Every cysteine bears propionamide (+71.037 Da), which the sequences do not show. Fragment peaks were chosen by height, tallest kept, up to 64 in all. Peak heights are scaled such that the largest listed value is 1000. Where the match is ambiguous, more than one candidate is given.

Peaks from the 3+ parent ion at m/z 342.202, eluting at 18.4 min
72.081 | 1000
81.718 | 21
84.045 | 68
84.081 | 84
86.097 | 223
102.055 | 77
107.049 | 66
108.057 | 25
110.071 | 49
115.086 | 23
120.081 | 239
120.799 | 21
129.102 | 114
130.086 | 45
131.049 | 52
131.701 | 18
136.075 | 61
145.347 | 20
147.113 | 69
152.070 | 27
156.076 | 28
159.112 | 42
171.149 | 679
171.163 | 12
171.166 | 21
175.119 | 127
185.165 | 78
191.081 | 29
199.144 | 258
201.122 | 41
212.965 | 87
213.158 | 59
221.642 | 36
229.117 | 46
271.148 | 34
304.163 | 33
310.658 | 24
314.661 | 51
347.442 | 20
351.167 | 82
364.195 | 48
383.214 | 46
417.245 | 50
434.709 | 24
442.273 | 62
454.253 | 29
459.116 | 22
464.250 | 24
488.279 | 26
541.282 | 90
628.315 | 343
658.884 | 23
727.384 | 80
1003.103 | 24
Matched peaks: 175.12 [y1+ +R]; 383.21 [y3+ +AH]; 454.25 [y4+ +A]; 541.28 [y5+ +S]; 271.15 [y5++]; 628.32 [y6+ +S]; 314.66 [y6++]; 727.38 [y7+ +V]; 364.20 [y7++]; 199.14 [b2+ +VV]; 171.15 [a2+]; 72.08 [immonium V]; 110.07 [immonium H]
Best match: VVVVSSAAHR 99%
Elemental formula: C44H77N15O13 | Calculated monoisotopic mass: 1023.5825 Da | Explained intensity: 57% | Bond coverage: 7 of 9 | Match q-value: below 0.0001 | Order not shown by the fragments: A8-H9

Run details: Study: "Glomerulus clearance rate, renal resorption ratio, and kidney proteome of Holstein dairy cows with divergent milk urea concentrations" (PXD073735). The sample derives from Bos taurus. Sample details: strain: German Holstein; material: kidney cortex and medulla; medium: total mixed ration, 15% crude protein. The protease here was trypsin. Instrument = Q Exactive HF.